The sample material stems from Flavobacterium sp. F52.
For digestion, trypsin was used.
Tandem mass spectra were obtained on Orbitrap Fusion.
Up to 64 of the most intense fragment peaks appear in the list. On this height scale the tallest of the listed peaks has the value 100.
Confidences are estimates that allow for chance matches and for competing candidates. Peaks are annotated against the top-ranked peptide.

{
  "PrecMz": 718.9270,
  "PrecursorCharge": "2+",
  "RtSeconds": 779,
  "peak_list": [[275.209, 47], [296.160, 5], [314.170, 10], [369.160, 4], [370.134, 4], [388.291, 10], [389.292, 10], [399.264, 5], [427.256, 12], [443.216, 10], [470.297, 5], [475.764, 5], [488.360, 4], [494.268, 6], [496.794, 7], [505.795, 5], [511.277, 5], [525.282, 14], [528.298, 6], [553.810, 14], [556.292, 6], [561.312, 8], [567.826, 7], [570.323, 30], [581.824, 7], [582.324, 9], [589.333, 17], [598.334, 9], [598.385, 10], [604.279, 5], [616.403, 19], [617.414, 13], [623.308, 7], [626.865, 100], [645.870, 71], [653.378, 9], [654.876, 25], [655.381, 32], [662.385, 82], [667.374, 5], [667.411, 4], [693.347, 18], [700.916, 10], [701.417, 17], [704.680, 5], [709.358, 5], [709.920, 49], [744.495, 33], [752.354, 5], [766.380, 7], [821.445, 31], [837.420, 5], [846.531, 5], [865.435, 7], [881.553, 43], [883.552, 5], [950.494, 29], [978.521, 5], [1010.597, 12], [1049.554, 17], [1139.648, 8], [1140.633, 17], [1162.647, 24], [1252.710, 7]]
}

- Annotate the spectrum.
  275.209	y2 +KK
388.291	y3 +I
616.403	y5 +EV
744.495	y6 +K
881.553	y7 +H
1010.597	y8 +E
505.795	y8++
1139.648	y9 +E
570.323	y9++
1252.710	y10 +I
626.865	y10++
662.385	y11++ +A
427.256	b4
556.292	b5 +E
693.347	b6 +H
821.445	b7 +K
950.494	b8 +E
1049.554	b9 +V
525.282	b9++
1162.647	b10 +I
581.824	b10++
645.870	b11++ +K
598.385	y5-H2O
496.794	y8-H2O++
561.312	y9-H2O++
653.378	y11-H2O++
528.298	a5
709.920	parent-H2O++
296.160	internal AIE-H2O
314.170	internal AIE
470.297	internal KEVI
494.268	internal HKEV
582.324	b10++ iso1

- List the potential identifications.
  IAIEEHKEVIKK
Certainty: very strong
Competing matches: none in contention

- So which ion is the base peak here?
  You are looking at y10++ at m/z 626.865, which corresponds to the last 10 residues (IEEHKEVIKK), charge 2+.

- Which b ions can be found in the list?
  b4, b5, b6, b7, b8, b9, b10 and b11.

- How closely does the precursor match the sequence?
  The error is -0.3 ppm relative to the theoretical m/z of 718.9272.

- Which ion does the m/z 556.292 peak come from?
  The ion b5 accounts for m/z 556.292: the first 5 residues (IAIEE), charge 1+.